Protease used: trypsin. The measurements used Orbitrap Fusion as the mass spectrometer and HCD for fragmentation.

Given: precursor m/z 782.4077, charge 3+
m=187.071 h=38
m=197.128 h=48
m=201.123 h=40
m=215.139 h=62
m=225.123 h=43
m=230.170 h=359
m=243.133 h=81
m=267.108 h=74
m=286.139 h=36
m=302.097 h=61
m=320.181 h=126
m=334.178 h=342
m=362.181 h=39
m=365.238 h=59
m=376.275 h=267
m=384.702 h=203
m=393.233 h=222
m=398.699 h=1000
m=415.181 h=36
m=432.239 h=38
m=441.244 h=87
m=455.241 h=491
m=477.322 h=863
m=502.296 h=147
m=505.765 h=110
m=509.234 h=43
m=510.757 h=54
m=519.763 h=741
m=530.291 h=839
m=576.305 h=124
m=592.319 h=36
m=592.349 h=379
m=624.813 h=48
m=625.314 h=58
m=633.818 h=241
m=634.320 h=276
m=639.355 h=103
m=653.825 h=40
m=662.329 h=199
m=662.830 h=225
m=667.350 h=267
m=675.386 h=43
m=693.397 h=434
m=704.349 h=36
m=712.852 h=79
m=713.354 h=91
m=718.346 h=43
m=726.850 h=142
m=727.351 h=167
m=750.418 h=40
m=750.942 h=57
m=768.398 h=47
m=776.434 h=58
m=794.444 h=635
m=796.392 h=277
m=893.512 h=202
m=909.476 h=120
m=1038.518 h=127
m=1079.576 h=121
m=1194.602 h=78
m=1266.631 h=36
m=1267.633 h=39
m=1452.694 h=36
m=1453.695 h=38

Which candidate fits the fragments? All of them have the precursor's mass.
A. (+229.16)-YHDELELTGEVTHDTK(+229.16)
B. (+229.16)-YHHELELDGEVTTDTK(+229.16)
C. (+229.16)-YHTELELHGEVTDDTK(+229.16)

The answer is B. The counts of b and y ions that match are 5 for A, 24 for B and 5 for C.

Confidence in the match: 0.99
Matched peaks:
b4 2+	398.699
y2	477.322
b2	530.291
b6 2+	519.763
y5	794.444
b5 2+	455.241
y4	693.397
y3	592.349
intact tag	230.170
b3 2+	334.178
b4	796.392
b8 2+ 13C	634.320
y1	376.275
b3	667.350
b8 2+	633.818
b9 2+ 13C	662.830
b1	393.233
y6	893.512
b9 2+	662.329
b10 2+ 13C	727.351
a2	502.296
b10 2+	726.850
b6	1038.518
b7 2+	576.305
y8	1079.576
b5	909.476
a3	639.355
internal EL	243.133
y9	1194.602
internal HE	267.108
internal EL-CO	215.139
internal DGE	302.097
a1	365.238
b8-H2O 2+ 13C	625.314
y5-H2O	776.434
b6-H2O 2+	510.757
b8-H2O 2+	624.813
a4	768.398
internal EL-H2O	225.123
y4-H2O	675.386
internal HELE	509.234
internal VT	201.123
b8 13C	1267.633
b10 13C	1453.695
internal GE	187.071
internal ELDG	415.181
b8	1266.631
b10	1452.694
internal LDG	286.139